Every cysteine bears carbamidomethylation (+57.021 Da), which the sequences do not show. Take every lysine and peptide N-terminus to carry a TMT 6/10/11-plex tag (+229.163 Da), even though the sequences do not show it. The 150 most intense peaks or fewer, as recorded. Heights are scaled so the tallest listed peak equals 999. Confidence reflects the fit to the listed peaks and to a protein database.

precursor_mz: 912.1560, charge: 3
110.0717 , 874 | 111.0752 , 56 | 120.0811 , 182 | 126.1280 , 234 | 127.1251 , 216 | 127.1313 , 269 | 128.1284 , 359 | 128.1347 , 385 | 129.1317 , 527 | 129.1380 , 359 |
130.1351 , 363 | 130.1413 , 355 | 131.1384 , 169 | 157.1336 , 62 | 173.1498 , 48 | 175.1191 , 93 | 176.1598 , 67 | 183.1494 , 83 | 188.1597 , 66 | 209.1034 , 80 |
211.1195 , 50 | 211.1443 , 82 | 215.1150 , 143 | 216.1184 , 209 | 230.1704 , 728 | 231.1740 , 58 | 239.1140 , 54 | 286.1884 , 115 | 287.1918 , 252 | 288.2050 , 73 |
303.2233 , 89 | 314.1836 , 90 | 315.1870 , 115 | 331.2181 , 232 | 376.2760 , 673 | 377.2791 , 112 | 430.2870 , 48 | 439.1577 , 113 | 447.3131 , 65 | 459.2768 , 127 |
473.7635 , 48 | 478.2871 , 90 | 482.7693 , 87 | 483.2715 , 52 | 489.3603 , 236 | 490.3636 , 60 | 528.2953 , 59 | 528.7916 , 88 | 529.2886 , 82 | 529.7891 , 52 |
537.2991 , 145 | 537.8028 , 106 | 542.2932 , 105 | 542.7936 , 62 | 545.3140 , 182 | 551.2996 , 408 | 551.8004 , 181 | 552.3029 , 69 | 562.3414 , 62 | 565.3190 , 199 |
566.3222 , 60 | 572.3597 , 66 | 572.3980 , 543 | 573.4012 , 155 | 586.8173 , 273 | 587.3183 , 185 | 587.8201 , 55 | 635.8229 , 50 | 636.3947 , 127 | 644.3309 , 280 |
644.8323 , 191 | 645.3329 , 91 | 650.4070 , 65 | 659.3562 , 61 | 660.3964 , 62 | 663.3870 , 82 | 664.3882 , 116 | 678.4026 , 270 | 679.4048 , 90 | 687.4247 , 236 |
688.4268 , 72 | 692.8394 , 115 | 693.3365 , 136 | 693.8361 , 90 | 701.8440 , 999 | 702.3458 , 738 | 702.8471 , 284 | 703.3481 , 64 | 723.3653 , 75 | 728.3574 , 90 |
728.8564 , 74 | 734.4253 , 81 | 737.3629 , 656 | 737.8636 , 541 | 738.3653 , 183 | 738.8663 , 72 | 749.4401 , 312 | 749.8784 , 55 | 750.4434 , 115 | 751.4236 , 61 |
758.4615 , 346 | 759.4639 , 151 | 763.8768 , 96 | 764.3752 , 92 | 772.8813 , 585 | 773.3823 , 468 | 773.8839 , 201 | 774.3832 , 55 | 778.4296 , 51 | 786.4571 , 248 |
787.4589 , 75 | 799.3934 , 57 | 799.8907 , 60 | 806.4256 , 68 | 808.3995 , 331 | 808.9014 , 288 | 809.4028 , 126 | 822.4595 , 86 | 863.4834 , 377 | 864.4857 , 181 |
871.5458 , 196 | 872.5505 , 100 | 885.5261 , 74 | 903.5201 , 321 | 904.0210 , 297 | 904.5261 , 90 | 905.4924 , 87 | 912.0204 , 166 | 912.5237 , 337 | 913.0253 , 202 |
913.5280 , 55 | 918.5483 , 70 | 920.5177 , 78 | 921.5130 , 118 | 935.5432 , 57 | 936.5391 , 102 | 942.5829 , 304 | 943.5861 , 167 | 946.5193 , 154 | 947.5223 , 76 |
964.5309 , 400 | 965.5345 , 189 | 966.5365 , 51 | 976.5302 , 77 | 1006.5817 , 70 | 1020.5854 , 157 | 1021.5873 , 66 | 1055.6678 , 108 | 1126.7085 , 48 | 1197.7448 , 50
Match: TFSLANTHADDAAAIAIADM(+15.99)LK
Assignment confidence: 99%
Not ruled out: none found
Intensity explained: 78%
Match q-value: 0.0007
Protein match: Leiomodin-2 (Lmod2, Q3UHZ5)
Protein positions: 251-272
Organism: Mus musculus
Fragment matches:
  376.2760 y1 +K
  489.3603 y2 +L
  636.3947 y3 +M(+15.99)
  751.4236 y4 +D
  822.4595 y5 +A
  935.5432 y6 +I
  1006.5817 y7 +A
  331.2181 b1 +T
  478.2871 b2 +F
  565.3190 b3 +S
  678.4026 b4 +L
  749.4401 b5 +A
  863.4834 b6 +N
  964.5309 b7 +T
  551.2996 b8^2 +H
  586.8173 b9^2 +A
  644.3309 b10^2 +D
  701.8440 b11^2 +D
  737.3629 b12^2 +A
  772.8813 b13^2 +A
  808.3995 b14^2 +A
  572.3980 y3-64
  687.4247 y4-64
  758.4615 y5-64
  871.5458 y6-64
  942.5829 y7-64
  1055.6678 y8-64
  1126.7085 y9-64
  1197.7448 y10-64
  660.3964 b4-18
  946.5193 b7-18
  542.2932 b8-18^2
  635.8229 b10-17^2
  692.8394 b11-18^2
  693.3365 b11-17^2
  728.3574 b12-18^2
  763.8768 b13-18^2
  799.3934 b14-18^2
  303.2233 a1
  650.4070 a4
  936.5391 a7
  209.1034 int. HA
  211.1195 int. TH-28
  239.1140 int. TH
  439.1577 int. HADD
  110.0717 imm. H
  120.0811 imm. F
  230.1704 cleaved tag
  126.1280 reporter ion
  127.1251 reporter ion
  127.1313 reporter ion
  128.1284 reporter ion
  128.1347 reporter ion
  129.1317 reporter ion
  129.1380 reporter ion
  130.1351 reporter ion
  130.1413 reporter ion
  131.1384 reporter ion
  111.0752 imm. H+i
  231.1740 cleaved tag+i
  377.2791 y1+i
  490.3636 y2+i
  542.7936 b8-18^2+i
  551.8004 b8^2+i
  552.3029 b8^2+2i
  566.3222 b3+i
  573.4012 y3-64+i
  587.3183 b9^2+i
  587.8201 b9^2+2i
  644.8323 b10^2+i
  645.3329 b10^2+2i
  679.4048 b4+i
  688.4268 y4-64+i
  693.8361 b11-17^2+i
  702.3458 b11^2+i
  702.8471 b11^2+2i
  703.3481 b11^2+3i
  728.8564 b12-18^2+i
  737.8636 b12^2+i
  738.3653 b12^2+2i
  738.8663 b12^2+3i
  750.4434 b5+i
  759.4639 y5-64+i
  764.3752 b13-18^2+i
  773.3823 b13^2+i
  773.8839 b13^2+2i
  774.3832 b13^2+3i
  799.8907 b14-18^2+i
  808.9014 b14^2+i
  809.4028 b14^2+2i
  864.4857 b6+i
  872.5505 y6-64+i
  943.5861 y7-64+i
  947.5223 b7-18+i
  965.5345 b7+i
  966.5365 b7+2i
Another precursor seems to contribute: TVDNFVALATGEK (2+, m/z 912.02): b2 430.2870, b3 545.3140, y3 562.3414, b4 659.3562, y4 663.3870, y5 734.4253, b5 806.4256, b6 905.4924, y7 918.5483, b7 976.5302

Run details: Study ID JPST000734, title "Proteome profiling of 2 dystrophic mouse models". Organism(s): Mus musculus. Sample conditions: strain: C57BL/6 background; material: tibialis anterior muscle; health: mixed: healthy and Duchenne muscular dystrophy models; multiplexed genotypes: wild type, mdx, mdx52 (3 mice each); fraction: IEF fraction 40. Proteolysis was carried out with trypsin. Run on Q Exactive, fragmented with HCD.